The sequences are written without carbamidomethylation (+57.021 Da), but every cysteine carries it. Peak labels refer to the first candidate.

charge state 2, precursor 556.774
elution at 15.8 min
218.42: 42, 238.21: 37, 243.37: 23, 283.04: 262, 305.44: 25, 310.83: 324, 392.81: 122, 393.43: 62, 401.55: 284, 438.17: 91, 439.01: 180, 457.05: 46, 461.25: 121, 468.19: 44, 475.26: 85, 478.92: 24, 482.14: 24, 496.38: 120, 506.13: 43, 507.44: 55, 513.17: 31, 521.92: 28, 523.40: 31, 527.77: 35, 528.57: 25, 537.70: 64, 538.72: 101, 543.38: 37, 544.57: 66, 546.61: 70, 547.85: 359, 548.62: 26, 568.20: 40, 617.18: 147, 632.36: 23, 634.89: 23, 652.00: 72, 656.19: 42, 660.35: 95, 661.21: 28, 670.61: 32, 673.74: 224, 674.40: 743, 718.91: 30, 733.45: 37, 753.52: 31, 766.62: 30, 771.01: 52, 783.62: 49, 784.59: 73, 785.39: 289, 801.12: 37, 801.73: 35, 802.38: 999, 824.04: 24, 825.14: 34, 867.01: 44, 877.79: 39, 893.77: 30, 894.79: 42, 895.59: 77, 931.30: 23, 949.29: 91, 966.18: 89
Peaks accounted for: {"y4+": 461.25, "y6+ +GV": 617.18, "y7+ +G": 674.40, "y8+ +Q": 802.38, "y8++": 401.55, "y9++ +F": 475.26, "b2+ +YF": 310.83, "b3+ +Q": 439.01, "b4+ +G": 496.38, "b9+": 966.18, "y7-H2O+": 656.19, "y8-NH3+": 785.39, "y8-H2O++": 392.81, "y9-H2O+": 931.30, "b4-NH3+": 478.92, "a2+": 283.04, "a4+": 468.19, "y9+ or b9-NH3+": 949.29, "p-H2O++": 547.85}
Proposed sequence: YFQGGVNEAK (0.99)
Modified residues: none
Elemental formula: C50H73N13O16
Share of listed intensity explained: 67%
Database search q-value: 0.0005
Protein's organism: Trichococcus patagoniensis
Measured neutral mass: 1111.533 Da
Order not shown by the fragments: G5-V6, N7-A9

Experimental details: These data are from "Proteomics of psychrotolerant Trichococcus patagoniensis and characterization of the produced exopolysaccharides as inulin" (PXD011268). Sample organism: Trichococcus patagoniensis. Sample details: strain: DSM 18806T; material: cells; treatment: growth at 30 °C; extract: French press lysate, in-gel tryptic digest; fraction: gel slice b. Digested with trypsin. Acquired on LTQ Orbitrap with CID. Expect fragment mass errors of up to 0.5 m/z.